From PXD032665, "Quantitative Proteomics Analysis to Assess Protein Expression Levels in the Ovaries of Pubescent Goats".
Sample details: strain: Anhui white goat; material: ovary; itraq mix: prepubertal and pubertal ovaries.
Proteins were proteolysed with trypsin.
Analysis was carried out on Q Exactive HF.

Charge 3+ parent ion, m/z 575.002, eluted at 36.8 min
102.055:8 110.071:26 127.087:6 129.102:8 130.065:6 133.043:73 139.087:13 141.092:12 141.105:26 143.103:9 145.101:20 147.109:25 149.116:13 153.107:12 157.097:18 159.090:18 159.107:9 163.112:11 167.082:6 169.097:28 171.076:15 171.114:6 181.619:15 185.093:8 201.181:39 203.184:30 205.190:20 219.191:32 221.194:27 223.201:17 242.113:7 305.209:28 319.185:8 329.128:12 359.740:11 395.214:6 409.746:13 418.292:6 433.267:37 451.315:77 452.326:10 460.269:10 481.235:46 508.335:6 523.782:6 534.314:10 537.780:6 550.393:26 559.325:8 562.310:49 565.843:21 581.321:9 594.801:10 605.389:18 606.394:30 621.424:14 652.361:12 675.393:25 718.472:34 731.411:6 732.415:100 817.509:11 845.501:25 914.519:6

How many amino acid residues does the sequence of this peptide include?
10 residues long.

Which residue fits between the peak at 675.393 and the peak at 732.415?
Gap of 57.022 observed, consistent with residue mass 57.021 for glycine (G).

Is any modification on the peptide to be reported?
Yes. Present: an iTRAQ 8-plex tag on the N-terminus, carbamidomethylation on C6 and an iTRAQ 8-plex tag on K10.

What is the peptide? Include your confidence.
[iTRAQ8plex]-QELGIC[Carbamidomethyl]PAVK[iTRAQ8plex]
Certainty: 0.99

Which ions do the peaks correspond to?
E immonium = 102.06; C(cam) immonium = 133.04; intact tag = 305.21; C[Carbamidomethyl]PA internal = 329.13; y4^2+ = 359.74; b1 = 433.27; y1 = 451.32; a2 = 534.31; b2 = 562.31; y3 = 621.42; b3 = 675.39; y4 = 718.47; b4 = 732.42; a5 = 817.51; b5 = 845.50

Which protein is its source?
Multifunctional protein CAD (CAD, A0A452FN95), residues 892 to 901; it is shared, with other genes numbering 8.

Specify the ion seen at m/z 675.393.
The signal at m/z 675.393 corresponds to b3, namely the first 3 residues (QEL), charge 1+.

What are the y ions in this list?
y1, y3 and y4.

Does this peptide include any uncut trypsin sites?
No, none.